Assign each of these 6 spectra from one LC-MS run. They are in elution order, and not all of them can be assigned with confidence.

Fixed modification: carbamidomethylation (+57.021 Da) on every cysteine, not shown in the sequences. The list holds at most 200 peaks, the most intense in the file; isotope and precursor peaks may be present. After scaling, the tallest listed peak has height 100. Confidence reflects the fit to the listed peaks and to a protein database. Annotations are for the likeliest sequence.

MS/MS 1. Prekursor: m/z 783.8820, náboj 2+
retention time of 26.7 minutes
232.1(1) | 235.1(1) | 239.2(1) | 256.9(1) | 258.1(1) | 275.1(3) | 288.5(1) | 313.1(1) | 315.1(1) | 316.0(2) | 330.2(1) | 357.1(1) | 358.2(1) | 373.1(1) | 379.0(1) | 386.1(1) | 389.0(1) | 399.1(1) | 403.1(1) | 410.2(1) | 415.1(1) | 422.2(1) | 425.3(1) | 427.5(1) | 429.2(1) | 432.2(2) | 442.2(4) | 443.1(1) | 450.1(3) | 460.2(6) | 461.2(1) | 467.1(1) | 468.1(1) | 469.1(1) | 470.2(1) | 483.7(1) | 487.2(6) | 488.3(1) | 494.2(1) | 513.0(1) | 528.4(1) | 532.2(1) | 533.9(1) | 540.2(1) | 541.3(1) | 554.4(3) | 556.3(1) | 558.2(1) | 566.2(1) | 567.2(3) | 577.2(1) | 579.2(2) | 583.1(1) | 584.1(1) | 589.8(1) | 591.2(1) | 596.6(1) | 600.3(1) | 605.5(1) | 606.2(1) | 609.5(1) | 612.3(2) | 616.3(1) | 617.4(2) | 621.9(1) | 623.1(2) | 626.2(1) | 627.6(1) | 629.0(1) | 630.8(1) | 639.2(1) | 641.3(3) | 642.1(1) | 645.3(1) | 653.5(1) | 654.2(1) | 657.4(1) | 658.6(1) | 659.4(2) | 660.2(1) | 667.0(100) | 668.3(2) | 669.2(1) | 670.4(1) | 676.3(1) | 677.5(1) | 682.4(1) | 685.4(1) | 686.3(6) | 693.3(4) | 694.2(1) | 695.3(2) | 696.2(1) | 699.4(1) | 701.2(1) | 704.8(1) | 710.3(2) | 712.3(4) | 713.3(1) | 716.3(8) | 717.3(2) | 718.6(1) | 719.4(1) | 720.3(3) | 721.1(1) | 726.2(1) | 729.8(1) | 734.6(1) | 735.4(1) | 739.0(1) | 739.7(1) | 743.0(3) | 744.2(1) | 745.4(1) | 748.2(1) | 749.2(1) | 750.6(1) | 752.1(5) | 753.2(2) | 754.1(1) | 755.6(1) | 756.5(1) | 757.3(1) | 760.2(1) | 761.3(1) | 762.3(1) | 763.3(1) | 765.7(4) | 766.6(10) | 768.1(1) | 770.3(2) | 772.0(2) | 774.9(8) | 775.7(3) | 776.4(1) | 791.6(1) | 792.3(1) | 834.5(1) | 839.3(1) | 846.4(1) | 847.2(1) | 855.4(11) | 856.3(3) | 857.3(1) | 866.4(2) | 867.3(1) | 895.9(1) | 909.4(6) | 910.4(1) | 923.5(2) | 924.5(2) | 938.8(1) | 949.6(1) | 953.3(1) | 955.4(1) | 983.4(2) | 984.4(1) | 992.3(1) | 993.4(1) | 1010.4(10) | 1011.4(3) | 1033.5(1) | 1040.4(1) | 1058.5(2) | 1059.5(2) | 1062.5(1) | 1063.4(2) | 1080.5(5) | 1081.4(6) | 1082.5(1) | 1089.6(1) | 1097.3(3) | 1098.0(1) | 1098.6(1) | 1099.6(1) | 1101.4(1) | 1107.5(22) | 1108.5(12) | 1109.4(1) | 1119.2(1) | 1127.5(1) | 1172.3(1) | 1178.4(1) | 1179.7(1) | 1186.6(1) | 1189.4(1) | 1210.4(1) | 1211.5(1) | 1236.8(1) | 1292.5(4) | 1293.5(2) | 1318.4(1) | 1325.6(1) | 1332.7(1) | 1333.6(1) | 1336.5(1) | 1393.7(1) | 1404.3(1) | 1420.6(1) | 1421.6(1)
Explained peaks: 275.1 -> y2 +QK, 487.2 -> y4 +PN(deam), 712.3 -> y6 +PQ, 1010.4 -> y10, 1107.5 -> y11 +P, 554.4 -> y11^2+, 667.0 -> y14^2+ +PGA, 460.2 -> b5, 855.4 -> b10, 1080.5 -> b12 +PQ, 1292.5 -> b14 +PN(deam), 442.2 -> b5-18, 774.9 -> p-18^2+, 443.1 -> b5-18 M+1, 461.2 -> b5 M+1, 488.3 -> y4 M+1, 713.3 -> y6 M+1, 856.3 -> b10 M+1, 1011.4 -> y10 M+1, 1108.5 -> y11 M+1, 1293.5 -> b14 M+1
Interpretation: FSPGAPSGPGPQPN(deam)QK
Certainty: fairly high, 95%
Could also be: none
Modified residues: deamidation on N14 | Calculated monoisotopic mass: 1565.7474 Da | Explained intensity: 49% | From protein: Zyxin (Zyx, Q62523) | Location: 271-286 | Taxon: Mus musculus | Order not shown by the fragments: F1-S2, P3-A5, S7-G10, P11-Q12, P13-N14, Q15-K16

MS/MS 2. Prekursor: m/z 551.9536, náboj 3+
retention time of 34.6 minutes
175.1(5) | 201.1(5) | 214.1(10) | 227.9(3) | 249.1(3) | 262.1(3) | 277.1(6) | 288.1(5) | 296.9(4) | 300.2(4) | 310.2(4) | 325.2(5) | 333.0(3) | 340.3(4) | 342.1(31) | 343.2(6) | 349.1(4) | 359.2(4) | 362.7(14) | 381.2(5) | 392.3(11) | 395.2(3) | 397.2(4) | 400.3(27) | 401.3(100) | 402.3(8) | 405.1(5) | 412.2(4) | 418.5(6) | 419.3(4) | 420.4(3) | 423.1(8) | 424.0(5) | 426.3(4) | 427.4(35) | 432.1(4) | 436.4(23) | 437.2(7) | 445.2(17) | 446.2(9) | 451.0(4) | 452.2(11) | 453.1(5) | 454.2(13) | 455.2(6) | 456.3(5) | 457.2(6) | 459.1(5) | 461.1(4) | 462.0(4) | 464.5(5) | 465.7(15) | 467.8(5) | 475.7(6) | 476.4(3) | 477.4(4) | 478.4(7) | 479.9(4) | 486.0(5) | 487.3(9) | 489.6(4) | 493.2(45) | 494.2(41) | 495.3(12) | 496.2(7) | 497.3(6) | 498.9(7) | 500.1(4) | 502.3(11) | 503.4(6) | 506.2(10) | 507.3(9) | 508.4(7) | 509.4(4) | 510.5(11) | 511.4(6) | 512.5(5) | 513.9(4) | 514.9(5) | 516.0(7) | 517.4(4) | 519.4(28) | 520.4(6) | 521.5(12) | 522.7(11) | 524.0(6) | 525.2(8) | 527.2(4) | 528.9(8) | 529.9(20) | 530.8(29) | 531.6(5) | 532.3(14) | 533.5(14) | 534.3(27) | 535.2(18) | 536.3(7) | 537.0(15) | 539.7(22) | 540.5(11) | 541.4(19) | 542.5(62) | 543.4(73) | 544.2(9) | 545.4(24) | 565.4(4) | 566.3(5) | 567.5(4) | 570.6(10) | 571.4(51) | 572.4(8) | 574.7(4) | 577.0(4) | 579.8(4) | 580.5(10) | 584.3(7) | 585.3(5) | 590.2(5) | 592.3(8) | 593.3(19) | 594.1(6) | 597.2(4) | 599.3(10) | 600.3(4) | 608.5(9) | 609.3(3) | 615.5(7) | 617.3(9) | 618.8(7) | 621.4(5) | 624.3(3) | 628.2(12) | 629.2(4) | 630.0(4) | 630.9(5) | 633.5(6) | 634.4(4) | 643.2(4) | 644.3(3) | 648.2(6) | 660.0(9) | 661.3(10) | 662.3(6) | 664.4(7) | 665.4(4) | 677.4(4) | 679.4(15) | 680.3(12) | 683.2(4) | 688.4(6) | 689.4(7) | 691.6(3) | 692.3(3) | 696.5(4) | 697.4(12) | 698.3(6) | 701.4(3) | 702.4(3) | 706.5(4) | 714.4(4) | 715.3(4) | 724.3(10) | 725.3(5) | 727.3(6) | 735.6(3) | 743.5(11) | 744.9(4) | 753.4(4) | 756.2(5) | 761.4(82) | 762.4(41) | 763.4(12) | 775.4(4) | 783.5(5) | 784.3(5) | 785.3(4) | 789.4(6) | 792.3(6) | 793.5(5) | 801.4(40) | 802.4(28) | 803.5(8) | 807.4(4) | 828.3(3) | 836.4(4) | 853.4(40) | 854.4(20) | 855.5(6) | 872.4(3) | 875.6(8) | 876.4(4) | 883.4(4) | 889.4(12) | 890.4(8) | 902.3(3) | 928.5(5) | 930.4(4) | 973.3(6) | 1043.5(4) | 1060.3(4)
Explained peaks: 445.2 -> y4, 617.3 -> y6 +GN(deam), 801.4 -> y8 +PS, 401.3 -> y8^2+, 465.7 -> y9^2+ +E, 522.7 -> y10^2+ +L, 628.2 -> y13^2+ +GPG, 400.3 -> b4, 724.3 -> b8, 362.7 -> b8^2+, 853.4 -> b9 +E, 427.4 -> b9^2+, 519.4 -> b11^2+ +PS, 697.4 -> b15^2+, 593.3 -> b7-18, 599.3 -> y12^2+ or y6-18, 725.3 -> b8 M+1, 854.4 -> b9 M+1
Interpretation: VTAQGPGLEPSGN(deam)IANK
Certainty: low, 55%
Could also be: VTAQGPGLEPSGNIAN(deam)K (very low, 25%)
The peaks do not settle the modification site.
From protein: Filamin-A (Flna, Q8BTM8) | Location: 384-400 | Taxon: Mus musculus

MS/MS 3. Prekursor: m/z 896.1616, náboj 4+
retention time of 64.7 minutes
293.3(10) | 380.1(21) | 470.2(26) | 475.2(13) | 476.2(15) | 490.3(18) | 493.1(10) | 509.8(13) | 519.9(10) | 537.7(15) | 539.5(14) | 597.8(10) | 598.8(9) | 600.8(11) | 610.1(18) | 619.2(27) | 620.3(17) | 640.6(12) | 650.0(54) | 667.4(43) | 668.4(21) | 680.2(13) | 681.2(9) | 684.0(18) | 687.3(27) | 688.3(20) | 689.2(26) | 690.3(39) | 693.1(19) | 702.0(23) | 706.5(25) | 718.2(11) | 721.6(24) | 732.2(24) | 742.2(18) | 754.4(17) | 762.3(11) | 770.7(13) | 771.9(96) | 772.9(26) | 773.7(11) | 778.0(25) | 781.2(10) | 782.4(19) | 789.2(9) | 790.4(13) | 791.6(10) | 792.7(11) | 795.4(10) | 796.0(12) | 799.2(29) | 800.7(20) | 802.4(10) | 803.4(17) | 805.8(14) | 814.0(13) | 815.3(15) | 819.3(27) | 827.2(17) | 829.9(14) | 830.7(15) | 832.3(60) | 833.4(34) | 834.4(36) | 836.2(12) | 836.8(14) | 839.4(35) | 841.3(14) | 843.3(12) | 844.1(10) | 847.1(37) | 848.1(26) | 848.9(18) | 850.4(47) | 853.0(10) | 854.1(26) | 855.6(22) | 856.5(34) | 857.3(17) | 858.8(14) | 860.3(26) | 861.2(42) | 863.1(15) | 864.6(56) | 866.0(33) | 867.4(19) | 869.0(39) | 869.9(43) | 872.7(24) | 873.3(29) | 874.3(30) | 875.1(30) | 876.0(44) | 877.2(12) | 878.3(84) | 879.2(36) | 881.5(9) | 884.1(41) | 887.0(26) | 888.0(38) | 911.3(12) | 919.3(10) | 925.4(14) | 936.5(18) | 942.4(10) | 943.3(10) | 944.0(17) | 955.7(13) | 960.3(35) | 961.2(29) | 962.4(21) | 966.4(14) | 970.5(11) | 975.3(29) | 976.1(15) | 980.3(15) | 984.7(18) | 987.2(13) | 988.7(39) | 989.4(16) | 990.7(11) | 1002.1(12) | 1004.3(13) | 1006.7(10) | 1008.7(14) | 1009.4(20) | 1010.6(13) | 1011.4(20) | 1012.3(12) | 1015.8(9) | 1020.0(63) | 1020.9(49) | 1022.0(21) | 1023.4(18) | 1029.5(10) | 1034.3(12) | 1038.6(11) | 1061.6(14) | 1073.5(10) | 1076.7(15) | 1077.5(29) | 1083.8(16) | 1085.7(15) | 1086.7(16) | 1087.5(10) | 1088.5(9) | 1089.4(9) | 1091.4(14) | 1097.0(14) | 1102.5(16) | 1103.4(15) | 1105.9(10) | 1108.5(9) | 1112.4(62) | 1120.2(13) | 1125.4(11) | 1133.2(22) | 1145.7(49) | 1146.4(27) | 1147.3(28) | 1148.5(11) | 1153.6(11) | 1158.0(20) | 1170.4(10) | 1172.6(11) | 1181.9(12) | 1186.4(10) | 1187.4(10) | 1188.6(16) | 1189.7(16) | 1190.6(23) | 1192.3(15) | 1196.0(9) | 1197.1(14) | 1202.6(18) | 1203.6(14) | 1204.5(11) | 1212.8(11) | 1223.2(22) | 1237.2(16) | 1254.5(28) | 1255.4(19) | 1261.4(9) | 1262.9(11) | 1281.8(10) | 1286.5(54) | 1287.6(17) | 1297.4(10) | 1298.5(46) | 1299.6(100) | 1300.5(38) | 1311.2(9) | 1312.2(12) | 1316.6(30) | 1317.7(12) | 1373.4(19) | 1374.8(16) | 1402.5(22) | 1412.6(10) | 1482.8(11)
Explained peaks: 490.3 -> y4, 619.2 -> y5 +E, 718.2 -> y6 +V, 832.3 -> y7 +N, 960.3 -> y8 +Q, 1073.5 -> y9 +I, 1188.6 -> y10 +D, 1316.6 -> y12 +GA, 771.9 -> y14^2+ +PE, 984.7 -> b17^2+, 1020.0 -> b18^2+ +A, 1133.2 -> b20^2+ +PE, 1197.1 -> b22^2+ +GA, 1311.2 -> b24^2+ +DI, 833.4 -> y7 M+1, 1317.7 -> y12 M+1
Interpretation: TFPPEEEAETHAELEEQAPEGADIQNVEDEVK via the M+1 peak
Certainty: fairly high, 90%
Could also be: none
Modified residues: none | Calculated monoisotopic mass: 3579.6013 Da | Explained intensity: 11% | From protein: Aspartyl/asparaginyl beta-hydroxylase (Asph, Q8BSY0) | Location: 127-158 | Taxon: Mus musculus | Order not shown by the fragments: T1-Q17, P19-E20, G21-A22, D29-K32

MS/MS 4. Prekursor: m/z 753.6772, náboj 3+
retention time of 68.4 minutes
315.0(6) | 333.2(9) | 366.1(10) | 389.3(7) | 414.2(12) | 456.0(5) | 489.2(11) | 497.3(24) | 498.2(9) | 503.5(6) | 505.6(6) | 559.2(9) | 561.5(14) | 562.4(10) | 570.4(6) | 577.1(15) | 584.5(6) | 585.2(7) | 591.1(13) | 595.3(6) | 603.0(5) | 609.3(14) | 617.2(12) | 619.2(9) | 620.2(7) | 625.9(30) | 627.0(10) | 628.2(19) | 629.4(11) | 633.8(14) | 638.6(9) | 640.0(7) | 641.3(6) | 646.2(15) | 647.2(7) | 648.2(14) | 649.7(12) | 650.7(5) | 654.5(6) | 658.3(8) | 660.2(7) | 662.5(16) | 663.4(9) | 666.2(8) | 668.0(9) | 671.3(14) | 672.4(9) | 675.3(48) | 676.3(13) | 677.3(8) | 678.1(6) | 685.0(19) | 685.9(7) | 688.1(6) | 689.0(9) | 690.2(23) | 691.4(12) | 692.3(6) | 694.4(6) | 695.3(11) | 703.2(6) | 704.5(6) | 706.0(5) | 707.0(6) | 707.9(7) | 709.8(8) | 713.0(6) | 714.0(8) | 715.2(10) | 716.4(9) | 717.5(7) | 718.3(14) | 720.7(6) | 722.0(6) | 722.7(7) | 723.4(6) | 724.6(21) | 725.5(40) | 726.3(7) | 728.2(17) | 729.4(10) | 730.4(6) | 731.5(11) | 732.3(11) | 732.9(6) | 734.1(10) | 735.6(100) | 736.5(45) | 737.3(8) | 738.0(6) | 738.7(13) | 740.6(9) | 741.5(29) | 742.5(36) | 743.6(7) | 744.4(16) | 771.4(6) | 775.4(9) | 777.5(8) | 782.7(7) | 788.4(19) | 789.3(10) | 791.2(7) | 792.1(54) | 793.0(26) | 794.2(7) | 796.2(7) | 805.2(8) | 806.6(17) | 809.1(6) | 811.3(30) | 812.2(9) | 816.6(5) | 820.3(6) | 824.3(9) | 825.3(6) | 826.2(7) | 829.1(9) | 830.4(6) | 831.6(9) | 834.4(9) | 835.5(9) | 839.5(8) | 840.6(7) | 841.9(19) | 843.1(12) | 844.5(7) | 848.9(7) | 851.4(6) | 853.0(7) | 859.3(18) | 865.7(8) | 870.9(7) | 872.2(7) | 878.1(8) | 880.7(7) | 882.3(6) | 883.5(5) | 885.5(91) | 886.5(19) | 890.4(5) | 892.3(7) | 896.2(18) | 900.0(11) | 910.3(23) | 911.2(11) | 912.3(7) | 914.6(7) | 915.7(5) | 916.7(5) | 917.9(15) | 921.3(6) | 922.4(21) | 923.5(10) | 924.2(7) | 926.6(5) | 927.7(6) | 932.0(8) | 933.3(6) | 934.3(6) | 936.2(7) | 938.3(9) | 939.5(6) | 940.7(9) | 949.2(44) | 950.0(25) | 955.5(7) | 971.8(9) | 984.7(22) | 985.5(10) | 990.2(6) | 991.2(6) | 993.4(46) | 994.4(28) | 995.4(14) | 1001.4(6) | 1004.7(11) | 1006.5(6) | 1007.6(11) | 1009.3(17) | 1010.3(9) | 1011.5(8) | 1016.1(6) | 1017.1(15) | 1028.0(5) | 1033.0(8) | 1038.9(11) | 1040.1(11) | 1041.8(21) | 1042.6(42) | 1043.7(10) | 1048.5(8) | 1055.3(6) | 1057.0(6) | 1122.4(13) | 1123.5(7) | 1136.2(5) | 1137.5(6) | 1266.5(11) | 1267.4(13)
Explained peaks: -
Interpretation: no confident match

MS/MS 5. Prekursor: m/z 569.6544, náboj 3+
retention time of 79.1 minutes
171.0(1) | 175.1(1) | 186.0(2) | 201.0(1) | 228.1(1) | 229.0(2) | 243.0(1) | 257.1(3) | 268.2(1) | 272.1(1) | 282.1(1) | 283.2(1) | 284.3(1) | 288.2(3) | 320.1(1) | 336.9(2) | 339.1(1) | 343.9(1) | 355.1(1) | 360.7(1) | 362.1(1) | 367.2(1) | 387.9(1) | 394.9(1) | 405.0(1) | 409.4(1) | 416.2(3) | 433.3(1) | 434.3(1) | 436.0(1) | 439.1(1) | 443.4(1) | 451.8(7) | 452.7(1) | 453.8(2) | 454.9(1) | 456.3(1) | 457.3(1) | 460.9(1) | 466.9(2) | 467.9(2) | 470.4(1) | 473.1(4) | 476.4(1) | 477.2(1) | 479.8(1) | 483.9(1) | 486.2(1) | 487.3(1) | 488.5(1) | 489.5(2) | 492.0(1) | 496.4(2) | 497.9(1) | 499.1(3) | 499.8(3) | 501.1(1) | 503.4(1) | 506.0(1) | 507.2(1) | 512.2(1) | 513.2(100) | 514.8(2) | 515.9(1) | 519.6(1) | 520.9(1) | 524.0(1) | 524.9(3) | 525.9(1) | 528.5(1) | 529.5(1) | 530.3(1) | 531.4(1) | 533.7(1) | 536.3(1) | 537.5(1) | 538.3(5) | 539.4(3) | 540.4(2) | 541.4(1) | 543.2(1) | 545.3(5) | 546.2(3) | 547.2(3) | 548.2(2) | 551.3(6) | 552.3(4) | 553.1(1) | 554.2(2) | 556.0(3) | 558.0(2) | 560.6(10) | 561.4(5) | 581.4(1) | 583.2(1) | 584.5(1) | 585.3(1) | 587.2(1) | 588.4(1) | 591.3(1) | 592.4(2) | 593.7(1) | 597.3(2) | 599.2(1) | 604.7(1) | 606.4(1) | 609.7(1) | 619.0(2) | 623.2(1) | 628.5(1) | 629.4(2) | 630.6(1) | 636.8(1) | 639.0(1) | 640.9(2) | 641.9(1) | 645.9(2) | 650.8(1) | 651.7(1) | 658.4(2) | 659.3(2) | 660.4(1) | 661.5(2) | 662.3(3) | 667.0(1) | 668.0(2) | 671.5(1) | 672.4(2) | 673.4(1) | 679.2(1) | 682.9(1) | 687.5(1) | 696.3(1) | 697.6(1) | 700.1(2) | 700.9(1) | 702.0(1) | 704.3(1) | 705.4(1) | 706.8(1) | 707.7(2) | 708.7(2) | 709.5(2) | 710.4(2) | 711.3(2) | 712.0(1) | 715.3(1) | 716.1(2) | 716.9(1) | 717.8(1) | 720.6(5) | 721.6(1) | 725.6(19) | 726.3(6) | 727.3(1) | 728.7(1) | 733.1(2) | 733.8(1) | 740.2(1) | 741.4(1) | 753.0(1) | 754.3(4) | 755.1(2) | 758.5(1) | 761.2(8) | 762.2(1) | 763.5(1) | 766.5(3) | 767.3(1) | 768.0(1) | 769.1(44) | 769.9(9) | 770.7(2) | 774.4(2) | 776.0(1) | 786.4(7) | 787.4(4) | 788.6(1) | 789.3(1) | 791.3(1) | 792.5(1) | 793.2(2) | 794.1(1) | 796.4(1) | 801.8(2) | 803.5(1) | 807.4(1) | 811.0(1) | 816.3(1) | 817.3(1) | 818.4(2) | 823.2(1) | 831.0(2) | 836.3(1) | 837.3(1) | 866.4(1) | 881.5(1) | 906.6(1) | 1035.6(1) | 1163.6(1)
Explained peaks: 288.2 -> y2 +LR, 725.6 -> y14^2+, 186.0 -> b2 +NA, 257.1 -> b3 +A, 538.3 -> b6 +PAL, 524.9 -> b12^2+
Interpretation: NAAPALPATLGALEQ(deam)LR
Certainty: low, 50%
Could also be: none

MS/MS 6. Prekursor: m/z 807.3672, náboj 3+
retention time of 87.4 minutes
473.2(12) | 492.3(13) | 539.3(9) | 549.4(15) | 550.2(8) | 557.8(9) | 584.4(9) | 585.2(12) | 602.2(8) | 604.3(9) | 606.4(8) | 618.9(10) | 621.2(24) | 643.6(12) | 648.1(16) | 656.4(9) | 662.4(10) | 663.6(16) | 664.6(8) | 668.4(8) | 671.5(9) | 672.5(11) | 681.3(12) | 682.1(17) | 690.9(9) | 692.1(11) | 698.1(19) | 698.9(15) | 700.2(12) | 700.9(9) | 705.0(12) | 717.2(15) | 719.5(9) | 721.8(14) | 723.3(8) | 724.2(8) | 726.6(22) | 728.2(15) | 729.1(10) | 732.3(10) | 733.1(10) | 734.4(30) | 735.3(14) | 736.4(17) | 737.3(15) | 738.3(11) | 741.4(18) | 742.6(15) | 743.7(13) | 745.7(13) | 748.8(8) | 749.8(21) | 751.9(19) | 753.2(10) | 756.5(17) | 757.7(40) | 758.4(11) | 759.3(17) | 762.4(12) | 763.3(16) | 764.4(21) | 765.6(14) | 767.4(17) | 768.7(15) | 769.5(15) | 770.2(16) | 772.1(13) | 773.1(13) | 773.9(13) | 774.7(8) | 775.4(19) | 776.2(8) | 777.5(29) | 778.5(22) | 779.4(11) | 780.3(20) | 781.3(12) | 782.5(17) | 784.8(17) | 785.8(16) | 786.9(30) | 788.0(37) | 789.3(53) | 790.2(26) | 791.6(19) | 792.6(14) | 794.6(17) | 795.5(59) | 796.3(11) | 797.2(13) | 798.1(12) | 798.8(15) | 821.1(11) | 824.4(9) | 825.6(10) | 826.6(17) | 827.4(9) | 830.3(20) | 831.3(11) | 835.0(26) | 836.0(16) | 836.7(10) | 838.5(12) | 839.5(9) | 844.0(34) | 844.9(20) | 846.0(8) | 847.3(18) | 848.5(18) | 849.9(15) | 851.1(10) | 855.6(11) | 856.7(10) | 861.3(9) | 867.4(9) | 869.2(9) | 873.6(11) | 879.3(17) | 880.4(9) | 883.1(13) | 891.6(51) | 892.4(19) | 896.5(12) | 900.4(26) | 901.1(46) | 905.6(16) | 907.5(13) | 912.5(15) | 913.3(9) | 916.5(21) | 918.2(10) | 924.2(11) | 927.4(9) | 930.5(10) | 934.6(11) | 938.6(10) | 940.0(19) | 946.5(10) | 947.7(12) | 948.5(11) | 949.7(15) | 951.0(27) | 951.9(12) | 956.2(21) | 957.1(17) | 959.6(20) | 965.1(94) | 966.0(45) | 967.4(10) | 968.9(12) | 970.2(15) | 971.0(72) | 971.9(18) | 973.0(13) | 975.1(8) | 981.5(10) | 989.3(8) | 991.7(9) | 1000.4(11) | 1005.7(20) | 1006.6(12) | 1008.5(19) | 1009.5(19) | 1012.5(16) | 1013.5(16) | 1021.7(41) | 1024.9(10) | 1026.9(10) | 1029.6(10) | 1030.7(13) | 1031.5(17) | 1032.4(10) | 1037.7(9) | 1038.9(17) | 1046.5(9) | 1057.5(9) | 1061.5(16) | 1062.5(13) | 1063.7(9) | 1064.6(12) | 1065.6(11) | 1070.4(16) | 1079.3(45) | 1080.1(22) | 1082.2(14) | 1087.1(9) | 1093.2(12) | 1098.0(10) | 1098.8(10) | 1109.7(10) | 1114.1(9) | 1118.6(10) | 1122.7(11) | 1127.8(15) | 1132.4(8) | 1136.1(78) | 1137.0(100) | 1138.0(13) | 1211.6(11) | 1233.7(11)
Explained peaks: 492.3 -> y4, 621.2 -> y5 +E, 734.4 -> y6 +L, 844.0 -> b14^2+, 965.1 -> b16^2+ +LE, 1021.7 -> b17^2+ +L, 1079.3 -> b18^2+ +N(deam), 1136.1 -> b19^2+ +N, 891.6 -> b15-18^2+, 735.3 -> y6 M+1
Interpretation: EENLSMHQM(ox)LDQTLLELN(deam)NM
Certainty: very low, 25%
Could also be: EENLSM(ox)HQMLDQTLLELN(deam)NM (very low, 5%); EENLSMHQM(ox)LDQTLLELNN(deam)M (very low, 5%)
The peaks do not settle the modification site.

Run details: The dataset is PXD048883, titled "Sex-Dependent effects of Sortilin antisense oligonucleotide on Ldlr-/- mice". Taxonomy: Mus musculus. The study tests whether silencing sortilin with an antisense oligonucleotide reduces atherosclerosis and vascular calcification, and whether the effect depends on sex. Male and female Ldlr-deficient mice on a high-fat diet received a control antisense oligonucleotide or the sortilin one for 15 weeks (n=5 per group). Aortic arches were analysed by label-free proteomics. Conditions of this sample: material: aortic arch; genotype: Ldlr knockout; medium: high-fat diet; time: 15 weeks of treatment; treatment: control antisense oligonucleotide (ASO-CT). The enzyme used for digestion was trypsin. Run on Orbitrap Fusion Lumos, fragmented with CID. Fragment m/z values are accurate only to about 0.5.